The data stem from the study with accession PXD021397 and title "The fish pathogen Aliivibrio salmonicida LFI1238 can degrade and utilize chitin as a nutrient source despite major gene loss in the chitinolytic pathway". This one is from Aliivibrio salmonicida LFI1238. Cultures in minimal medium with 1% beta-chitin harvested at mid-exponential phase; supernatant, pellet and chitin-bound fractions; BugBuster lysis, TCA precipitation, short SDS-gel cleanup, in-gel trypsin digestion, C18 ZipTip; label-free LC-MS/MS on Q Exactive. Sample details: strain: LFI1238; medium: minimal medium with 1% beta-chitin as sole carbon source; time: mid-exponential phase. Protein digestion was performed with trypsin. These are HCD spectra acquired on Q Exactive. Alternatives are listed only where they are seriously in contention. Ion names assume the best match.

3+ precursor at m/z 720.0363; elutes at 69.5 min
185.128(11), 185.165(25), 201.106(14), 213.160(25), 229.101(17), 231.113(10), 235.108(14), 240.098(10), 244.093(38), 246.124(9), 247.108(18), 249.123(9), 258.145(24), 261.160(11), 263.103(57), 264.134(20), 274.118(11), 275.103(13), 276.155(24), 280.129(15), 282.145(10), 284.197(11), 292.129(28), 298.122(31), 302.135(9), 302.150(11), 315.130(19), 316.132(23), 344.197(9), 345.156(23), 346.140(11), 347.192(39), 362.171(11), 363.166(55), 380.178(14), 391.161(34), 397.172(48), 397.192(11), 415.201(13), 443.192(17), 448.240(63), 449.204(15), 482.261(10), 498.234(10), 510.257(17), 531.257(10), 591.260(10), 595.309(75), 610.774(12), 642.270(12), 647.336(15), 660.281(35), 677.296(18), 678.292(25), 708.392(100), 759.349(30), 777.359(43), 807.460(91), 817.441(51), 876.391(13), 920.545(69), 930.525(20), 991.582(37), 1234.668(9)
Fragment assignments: 276.155: y2+ +EK | 347.192: y3+ +A | 448.240: y4+ +T | 595.309: y5+ +F | 708.392: y6+ +I | 807.460: y7+ +V | 920.545: y8+ +L | 991.582: y9+ +A | 1234.668: y11+ +DQ | 292.129: b2+ +QY | 363.166: b3+ +A | 591.260: b5+ +PM | 678.292: b6+ +S | 777.359: b7+ +V | 258.145: y2-H2O+ | 274.118: b2-H2O+ | 275.103: b2-NH3+ | 345.156: b3-H2O+ | 346.140: b3-NH3+ | 443.192: b4-NH3+ | 660.281: b6-H2O+ | 759.349: b7-H2O+ | 264.134: a2+ | 185.128: internal AL | 185.165: internal LV-CO | 201.106: internal PM-CO | 213.160: internal LV | 229.101: internal PM | 231.113: internal FT-H2O | 235.108: internal YA | 244.093: internal DQ | 249.123: internal FT | 261.160: internal IF | 263.103: internal FD | 284.197: internal ALV | 298.122: internal PMS-H2O | 302.135: internal TAE | 315.130: internal DQA | 316.132: internal PMS | 362.171: internal VFD | 391.161: internal FDQ | 415.201: internal PMSV | 449.204: internal SVFD | 677.296: internal PMSVFD
Interpretation: QYAPMSVFDQALVIFTAEK
Match confidence: very strong, 99%
Competing matches: none in contention
PTMs: none
Matched intensity: 80%
Bonds covered: 14 of 18
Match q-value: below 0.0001
From protein: ATP synthase subunit alpha (atpA, B6EHT9)
Species: Aliivibrio salmonicida
Order taken from the database: Q1-Y2, P4-M5, D9-Q10, E18-K19